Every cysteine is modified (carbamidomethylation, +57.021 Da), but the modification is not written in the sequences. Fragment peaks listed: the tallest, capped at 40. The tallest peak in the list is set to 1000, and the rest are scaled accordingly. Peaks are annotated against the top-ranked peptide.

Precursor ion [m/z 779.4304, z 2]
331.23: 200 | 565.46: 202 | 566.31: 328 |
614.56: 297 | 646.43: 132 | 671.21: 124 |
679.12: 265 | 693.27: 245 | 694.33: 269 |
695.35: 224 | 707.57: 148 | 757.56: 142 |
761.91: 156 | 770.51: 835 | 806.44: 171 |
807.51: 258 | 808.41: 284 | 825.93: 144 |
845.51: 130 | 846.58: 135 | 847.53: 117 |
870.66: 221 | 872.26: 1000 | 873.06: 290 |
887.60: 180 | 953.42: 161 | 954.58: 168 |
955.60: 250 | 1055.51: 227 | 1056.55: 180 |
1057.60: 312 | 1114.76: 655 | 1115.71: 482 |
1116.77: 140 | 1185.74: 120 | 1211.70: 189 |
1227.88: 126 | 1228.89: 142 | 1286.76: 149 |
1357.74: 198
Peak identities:
646.43	y5
887.60	y7
1057.60	y9
1114.76	y10
1227.88	y11
614.56	y11²⁺
707.57	y12²⁺
331.23	b3
671.21	b7
757.56	y6-NH3
770.51	precursor-H2O²⁺
1115.71	y10+i
Best candidate: SGWIGGLLQEELKK
Assignment confidence: probable, 90%
Runners-up: none
Molecular formula: C71H116N18O21 | Theoretical neutral mass: 1556.8562 Da | Precursor mass error: -6.4 ppm | Explained intensity: 36% | Protein match: NAD-dependent epimerase/dehydratase (EZY22, A2PZD2) | Species: Chlamydomonas reinhardtii | Order taken from the database: S1-G2, G6-L7, L8-Q9, E10-K14

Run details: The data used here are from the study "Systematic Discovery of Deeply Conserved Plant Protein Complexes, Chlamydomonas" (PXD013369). Taxonomy: Chlamydomonas reinhardtii. Co-fractionation mass spectrometry (CF-MS) of Chlamydomonas reinhardtii native protein extracts, used to find conserved plant protein complexes. Whole-organism extract of strain UTEX 90 was separated by size exclusion and by ion exchange chromatography. An attempted nuclear extract of the cell-wall-less strain UTEX 2337 was separated by size exclusion. Each fraction was analysed by LC-MS/MS. Digested with trypsin. Expect fragment mass errors of up to 0.5 m/z.